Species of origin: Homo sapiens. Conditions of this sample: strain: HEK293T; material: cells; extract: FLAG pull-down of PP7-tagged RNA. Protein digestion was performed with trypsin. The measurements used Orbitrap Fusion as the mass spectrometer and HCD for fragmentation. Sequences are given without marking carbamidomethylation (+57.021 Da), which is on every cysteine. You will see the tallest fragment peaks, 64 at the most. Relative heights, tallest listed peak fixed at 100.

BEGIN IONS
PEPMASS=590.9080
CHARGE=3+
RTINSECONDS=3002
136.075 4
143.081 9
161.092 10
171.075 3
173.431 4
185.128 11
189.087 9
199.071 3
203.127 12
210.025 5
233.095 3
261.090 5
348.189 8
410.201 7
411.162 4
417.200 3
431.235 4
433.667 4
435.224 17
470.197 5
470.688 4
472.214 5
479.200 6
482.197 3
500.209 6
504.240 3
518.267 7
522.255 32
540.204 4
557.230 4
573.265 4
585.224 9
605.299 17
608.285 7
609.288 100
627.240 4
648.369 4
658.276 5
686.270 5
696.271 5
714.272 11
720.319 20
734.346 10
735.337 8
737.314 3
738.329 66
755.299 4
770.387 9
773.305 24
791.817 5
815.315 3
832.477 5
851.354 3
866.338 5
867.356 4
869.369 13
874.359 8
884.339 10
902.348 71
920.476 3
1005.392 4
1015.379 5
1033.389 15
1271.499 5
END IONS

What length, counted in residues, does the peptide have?
16 amino acid residues.

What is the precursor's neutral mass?
(m/z − 1.00728) × 3 = 1769.702 Da.

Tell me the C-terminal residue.
Arginine, i.e. R.

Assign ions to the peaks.
185.128 [y1] | 348.189 [y2] | 435.224 [y3] | 522.255 [y4] | 609.288 [y5] | 738.329 [y6] | 869.369 [y7] | 1271.499 [y11] | 791.817 [y14^2] | 189.087 [b2] | 500.209 [b5] | 557.230 [b6] | 658.276 [b7] | 773.305 [b8] | 902.348 [b9] | 1033.389 [b10] | 504.240 [y4-18] | 720.319 [y6-18] | 851.354 [y7-18] | 696.271 [y12-17^2] | 171.075 [b2-18] | 482.197 [b5-18] | 755.299 [b8-18] | 884.339 [b9-18] | 1015.379 [b10-18] | 161.092 [a2] | 472.214 [a5] | 874.359 [a9] | 1005.392 [a10] | 233.095 [internal EM-28] | 261.090 [internal EM] | 411.162 [internal HGTD] | 136.075 [Imm-Y]

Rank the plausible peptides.
STSSHGTDEMESSSYR(+10)
Confidence: secure, 99%

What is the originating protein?
PHD finger protein 6 (PHF6, Q8IWS0), residues 181 to 196.